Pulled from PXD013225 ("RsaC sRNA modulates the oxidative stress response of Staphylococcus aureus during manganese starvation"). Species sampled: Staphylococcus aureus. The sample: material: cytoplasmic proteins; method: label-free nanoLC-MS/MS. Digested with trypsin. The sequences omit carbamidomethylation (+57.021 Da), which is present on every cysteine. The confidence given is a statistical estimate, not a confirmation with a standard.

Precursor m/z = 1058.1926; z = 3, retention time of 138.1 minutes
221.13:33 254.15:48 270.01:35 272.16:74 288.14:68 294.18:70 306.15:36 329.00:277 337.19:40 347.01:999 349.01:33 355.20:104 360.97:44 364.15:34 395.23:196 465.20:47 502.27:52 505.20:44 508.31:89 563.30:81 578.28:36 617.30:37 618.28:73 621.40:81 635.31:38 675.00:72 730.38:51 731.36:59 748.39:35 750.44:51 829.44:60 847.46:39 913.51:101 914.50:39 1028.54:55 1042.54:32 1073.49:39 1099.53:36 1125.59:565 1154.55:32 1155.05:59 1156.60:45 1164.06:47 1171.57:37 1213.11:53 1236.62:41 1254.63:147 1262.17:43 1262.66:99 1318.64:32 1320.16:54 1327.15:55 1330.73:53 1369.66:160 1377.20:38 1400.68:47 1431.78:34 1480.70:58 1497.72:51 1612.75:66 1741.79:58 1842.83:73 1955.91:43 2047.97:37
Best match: GITTFDLVQNKLTEDQDEPDYELITFK (confidence 0.99)
Modified residues: none | Explained intensity: 60% | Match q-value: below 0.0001 | Protein: Putative dipeptidase SAV1751 (SAV1751, Q7A2R1) | Residues: 184-210 | Organism: Staphylococcus aureus | Precursor neutral mass: 3171.556 Da
Annotated peaks:
221.13:33 [?] 254.15:48 [b3-H2O] 270.01:35 [?] 272.16:74 [b3] 288.14:68 [?] 294.18:70 [y2] 306.15:36 [?] 329.00:277 [?] 337.19:40 [?] 347.01:999 [?] 349.01:33 [?] 355.20:104 [b4-H2O] 360.97:44 [?] 364.15:34 [int(TFD)] 395.23:196 [y3] 465.20:47 [int(TTFD)] 502.27:52 [b5-H2O] 505.20:44 [int(EPDY)] 508.31:89 [y4] 563.30:81 [y9++] 578.28:36 [?] 617.30:37 [b6-H2O] 618.28:73 [int(PDYEL)] 621.40:81 [y5] 635.31:38 [b6] 675.00:72 [?] 730.38:51 [b7-H2O] 731.36:59 [int(PDYELI)] 748.39:35 [b7] 750.44:51 [y6] 829.44:60 [b8-H2O] 847.46:39 [b8] 913.51:101 [y7] 914.50:39 [?] 1028.54:55 [y8] 1042.54:32 [?] 1073.49:39 [?] 1099.53:36 [y18++] 1125.59:565 [y9] 1154.55:32 [y19-H2O++] 1155.05:59 [y19-NH3++] 1156.60:45 [?] 1164.06:47 [?] 1171.57:37 [?] 1213.11:53 [y20++] 1236.62:41 [y10-H2O] 1254.63:147 [y10] 1262.17:43 [?] 1262.66:99 [?] 1318.64:32 [y22-NH3++] 1320.16:54 [?] 1327.15:55 [y22++] 1330.73:53 [b12] 1369.66:160 [y11] 1377.20:38 [?] 1400.68:47 [y23++] 1431.78:34 [b13] 1480.70:58 [y12-NH3] 1497.72:51 [y12] 1612.75:66 [y13] 1741.79:58 [y14] 1842.83:73 [y15] 1955.91:43 [y16] 2047.97:37 [b18]